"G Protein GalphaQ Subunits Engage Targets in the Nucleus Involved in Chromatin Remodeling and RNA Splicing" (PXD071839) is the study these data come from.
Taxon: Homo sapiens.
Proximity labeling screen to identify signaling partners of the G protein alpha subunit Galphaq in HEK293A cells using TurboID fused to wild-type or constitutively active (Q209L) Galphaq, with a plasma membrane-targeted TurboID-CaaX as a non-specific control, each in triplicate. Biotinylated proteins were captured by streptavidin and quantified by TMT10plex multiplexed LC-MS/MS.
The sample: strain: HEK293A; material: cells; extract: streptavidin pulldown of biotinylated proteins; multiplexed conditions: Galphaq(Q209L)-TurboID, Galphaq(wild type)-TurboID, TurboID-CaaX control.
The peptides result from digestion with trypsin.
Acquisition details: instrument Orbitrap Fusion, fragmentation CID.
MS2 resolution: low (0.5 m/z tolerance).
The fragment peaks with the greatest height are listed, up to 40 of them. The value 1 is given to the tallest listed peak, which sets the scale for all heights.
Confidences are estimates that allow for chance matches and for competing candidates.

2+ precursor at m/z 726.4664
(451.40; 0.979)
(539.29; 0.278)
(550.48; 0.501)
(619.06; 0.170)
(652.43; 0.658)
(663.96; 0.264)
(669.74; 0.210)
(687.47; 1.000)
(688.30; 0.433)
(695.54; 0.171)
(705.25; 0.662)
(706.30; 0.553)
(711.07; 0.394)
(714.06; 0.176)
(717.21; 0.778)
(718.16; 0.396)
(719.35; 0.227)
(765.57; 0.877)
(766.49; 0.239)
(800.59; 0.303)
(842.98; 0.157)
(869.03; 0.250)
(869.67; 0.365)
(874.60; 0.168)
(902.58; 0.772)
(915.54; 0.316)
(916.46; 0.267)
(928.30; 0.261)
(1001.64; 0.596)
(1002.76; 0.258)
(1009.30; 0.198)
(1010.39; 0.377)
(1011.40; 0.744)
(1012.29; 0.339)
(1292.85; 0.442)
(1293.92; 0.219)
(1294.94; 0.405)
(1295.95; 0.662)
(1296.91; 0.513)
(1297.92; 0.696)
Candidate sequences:
1. (tmtpro)-SFLIHVK(tmtpro) (probable, 95%)
Modifications: a TMTpro tag on the N-terminus and a TMTpro tag on K7
Molecular formula: C57[13C]14H116N12[15N]4O15
Monoisotopic mass: 1450.9157 Da
Precursor error: +1.7 ppm
Share of listed intensity explained: 45%
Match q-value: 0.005
Precursor neutral mass: 1450.918 Da
Residues whose order the peaks leave open: S1-F2
Ion assignments: y1 at 451.40; y2 at 550.48; y3 at 687.47; y4 at 800.59; b2 at 539.29; b3 at 652.43; b4 at 765.57; b5 at 902.58; b6 at 1001.64; a5 at 874.60; prec-H2O++ at 717.21; y3 iso1 at 688.30; b4 iso1 at 766.49; b6 iso1 at 1002.76